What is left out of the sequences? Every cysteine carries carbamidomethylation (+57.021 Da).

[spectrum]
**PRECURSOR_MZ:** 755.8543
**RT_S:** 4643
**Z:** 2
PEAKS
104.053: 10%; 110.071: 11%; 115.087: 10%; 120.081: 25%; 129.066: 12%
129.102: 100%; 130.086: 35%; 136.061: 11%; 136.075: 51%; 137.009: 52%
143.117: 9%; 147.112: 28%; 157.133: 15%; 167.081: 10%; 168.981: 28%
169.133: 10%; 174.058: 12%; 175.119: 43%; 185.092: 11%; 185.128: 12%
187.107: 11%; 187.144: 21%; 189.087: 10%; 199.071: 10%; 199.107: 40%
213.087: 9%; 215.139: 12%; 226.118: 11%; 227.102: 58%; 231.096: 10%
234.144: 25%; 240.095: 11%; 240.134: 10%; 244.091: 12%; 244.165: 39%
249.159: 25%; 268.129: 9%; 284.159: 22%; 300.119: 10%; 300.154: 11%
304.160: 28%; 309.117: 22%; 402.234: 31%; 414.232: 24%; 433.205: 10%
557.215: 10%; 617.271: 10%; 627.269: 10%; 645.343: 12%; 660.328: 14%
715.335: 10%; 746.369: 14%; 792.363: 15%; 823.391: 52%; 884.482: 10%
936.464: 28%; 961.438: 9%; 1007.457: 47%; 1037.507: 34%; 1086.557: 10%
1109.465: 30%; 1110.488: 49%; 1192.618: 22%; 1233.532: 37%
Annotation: 175.119 y_1 +R, 304.160 y_2 +E, 433.205 y_3 +Q[Deamidated], 660.328 y_5 +QV, 823.391 y_6 +Y, 936.464 y_7 +L, 1037.507 y_8 +T, 199.071 b_2-H2O, 557.215 b_5-H2O, 189.087 a_2, 136.075 Imm-Y
ID: DTEQTLYQVQ[Deamidated]ER (prob. 90%) / DTEQTLYQ[Deamidated]VQER (prob. 5%)
Modifications: deamidation on Q10
Elemental formula: C63H99N17O26
Precursor mass error: -0.4 ppm
Matched intensity: 21%
Cleavages seen: 7 of 11
Protein's organism: Macaca mulatta
Precursor neutral mass: 1509.694 Da

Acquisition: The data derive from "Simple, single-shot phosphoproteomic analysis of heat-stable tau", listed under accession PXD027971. Species listed for the study: Macaca mulatta and Rattus norvegicus. Experimental condition: material: dorsolateral prefrontal cortex; time: 15.5 years of age; age group: young; extract: heat-stable fraction, total lysate (unenriched). Cleaved with trypsin. Instrument = Q Exactive.